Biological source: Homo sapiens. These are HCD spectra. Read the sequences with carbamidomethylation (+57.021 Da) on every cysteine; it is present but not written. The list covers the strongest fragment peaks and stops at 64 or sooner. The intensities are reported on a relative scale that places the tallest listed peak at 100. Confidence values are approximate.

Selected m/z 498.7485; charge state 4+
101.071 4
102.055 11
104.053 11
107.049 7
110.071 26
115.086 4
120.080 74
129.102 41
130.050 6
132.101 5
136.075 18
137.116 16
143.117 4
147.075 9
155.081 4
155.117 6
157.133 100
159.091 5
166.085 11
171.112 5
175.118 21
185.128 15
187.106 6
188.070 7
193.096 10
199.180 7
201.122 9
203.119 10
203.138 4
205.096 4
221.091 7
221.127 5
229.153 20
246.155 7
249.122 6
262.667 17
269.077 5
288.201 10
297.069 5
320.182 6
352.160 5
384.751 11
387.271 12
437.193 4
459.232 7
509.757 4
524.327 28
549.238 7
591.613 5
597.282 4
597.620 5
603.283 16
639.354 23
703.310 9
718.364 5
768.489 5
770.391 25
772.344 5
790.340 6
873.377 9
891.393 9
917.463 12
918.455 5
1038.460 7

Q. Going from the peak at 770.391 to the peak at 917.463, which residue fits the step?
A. It works out to 147.072, which fits phenylalanine (F) (residue mass 147.068).

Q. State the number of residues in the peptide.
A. Its length is 18 residues.

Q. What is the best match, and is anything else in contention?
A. AIGGDRYPGSTFMDHVLR (prob. 0.99)

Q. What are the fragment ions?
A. y1 = 175.118; y2 = 288.201; y3 = 387.271; y4 = 524.327; y4(2+) = 262.667; y5 = 639.354; y5(2+) = 320.182; y6 = 770.391; y7 = 917.463; y7(2+) = 459.232; y8(2+) = 509.757; y16(3+) = 603.283; b2 = 185.128; a2 = 157.133; int. IG-28 = 143.117; int. PG = 155.081; int. IG = 171.112; int. TF-28 = 221.127; int. TF = 249.122; int. DHV = 352.160; immonium M = 104.053; immonium H = 110.071; immonium F = 120.080; immonium Y = 136.075

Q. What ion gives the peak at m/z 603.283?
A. That peak, m/z 603.283, is y16(3+): the last 16 residues (GGDRYPGSTFMDHVLR), charge 3+.

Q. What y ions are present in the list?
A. y1, y2, y3, y4, y5, y6, y7, y8 and y16.

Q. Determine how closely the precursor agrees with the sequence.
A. The calculated m/z equals 498.7494; accordingly, the error equals -1.7 ppm.

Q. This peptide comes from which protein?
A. ATP-citrate synthase (ACLY, P53396), residues 686 to 703.